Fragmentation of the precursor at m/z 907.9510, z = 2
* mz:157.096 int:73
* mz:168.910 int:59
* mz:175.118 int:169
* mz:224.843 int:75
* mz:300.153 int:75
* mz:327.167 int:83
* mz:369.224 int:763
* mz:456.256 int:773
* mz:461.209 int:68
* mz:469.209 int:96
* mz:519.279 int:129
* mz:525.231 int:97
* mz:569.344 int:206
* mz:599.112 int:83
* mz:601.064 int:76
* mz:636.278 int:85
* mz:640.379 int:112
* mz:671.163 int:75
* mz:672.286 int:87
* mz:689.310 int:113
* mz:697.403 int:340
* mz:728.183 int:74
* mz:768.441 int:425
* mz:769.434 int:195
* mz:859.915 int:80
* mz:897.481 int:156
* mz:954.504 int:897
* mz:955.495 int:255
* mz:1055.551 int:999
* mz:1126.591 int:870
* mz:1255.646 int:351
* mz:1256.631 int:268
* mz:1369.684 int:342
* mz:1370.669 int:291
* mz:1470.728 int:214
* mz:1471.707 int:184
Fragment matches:
b2 157.096
y1 175.118
b4-H2O 327.167
y3 369.224
y4 456.256
y11-H2O^2 519.279
y5 569.344
y6 640.379
b7-NH3 672.286
b7 689.310
y7 697.403
y8 768.441
y9 897.481
y10 954.504
y11 1055.551
y12 1126.591
y13 1255.646
y14 1369.684
y15 1470.728
Peptide matches: {"VGSTTNEATGEAGAISPPR": "confident"}
Modifications: none
Calculated mass: 1813.8806 Da
Mass error: +3.8 ppm
Bonds covered: 15 of 18
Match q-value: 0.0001
Protein's organism: Mus musculus
Neutral mass: 1813.887 Da
Order not fixed by the main ion series: V1-G2, S3-T4

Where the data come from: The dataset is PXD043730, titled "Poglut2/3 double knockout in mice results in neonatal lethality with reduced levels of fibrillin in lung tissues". Species sampled: Mus musculus. The protease here was trypsin. Acquired on Q Exactive with HCD.